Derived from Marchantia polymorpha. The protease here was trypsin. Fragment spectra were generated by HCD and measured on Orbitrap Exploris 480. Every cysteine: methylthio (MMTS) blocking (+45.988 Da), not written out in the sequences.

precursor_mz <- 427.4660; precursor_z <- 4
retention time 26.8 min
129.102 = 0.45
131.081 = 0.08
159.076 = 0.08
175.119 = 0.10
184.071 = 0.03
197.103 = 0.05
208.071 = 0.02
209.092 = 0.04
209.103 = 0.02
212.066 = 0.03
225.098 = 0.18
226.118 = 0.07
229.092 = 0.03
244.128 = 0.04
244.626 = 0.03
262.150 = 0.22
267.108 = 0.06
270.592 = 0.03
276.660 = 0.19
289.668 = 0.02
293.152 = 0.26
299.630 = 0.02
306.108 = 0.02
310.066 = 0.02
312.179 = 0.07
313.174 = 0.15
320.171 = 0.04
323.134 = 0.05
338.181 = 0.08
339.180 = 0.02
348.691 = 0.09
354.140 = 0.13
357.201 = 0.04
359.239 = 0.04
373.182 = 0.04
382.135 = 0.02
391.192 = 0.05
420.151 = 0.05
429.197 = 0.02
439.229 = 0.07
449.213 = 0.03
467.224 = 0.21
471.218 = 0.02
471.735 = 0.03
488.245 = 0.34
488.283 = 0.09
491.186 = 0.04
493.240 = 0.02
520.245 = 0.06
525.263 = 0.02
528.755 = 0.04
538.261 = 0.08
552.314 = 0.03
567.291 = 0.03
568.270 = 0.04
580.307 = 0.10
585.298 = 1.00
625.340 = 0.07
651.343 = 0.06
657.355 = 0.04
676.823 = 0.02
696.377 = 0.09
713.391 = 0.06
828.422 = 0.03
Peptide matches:
1. LSHELANNDKPPESR	99%
PTMs: none; Chemical formula: C71H115N23O26; Calculated mass: 1705.8384 Da; Mass error: -2.0 ppm; Bond coverage: 12 of 14; From protein: Importin N-terminal domain-containing protein (AXG93_369s1380, A0A176VSM4); Taxon: Marchantia polymorpha; Residues whose order the peaks leave open: L1-H3
Fragment ions: y(1) 175.12, y(2) 262.15, y(3) 391.19, y(4) 488.25, y(4)++ 244.63, y(5) 585.30, y(5)++ 293.15, y(6) 713.39, y(6)++ 357.20, y(7) 828.42, y(8)++ 471.74, y(9)++ 528.76, b(3) 338.18, b(4) 467.22, b(5) 580.31, b(6) 651.34, y(3)-H2O 373.18, y(4)-NH3 471.22, y(5)-H2O 567.29, y(5)-NH3 568.27, y(9)-NH3++ 520.25, y(12)-NH3++ 676.82, b(3)-H2O 320.17, b(4)-H2O 449.21, a(4) 439.23, a(5) 552.31, int SH-CO 197.10, int SH 225.10, int NN 229.09, int DK 244.13, int HE 267.11, int SHE 354.14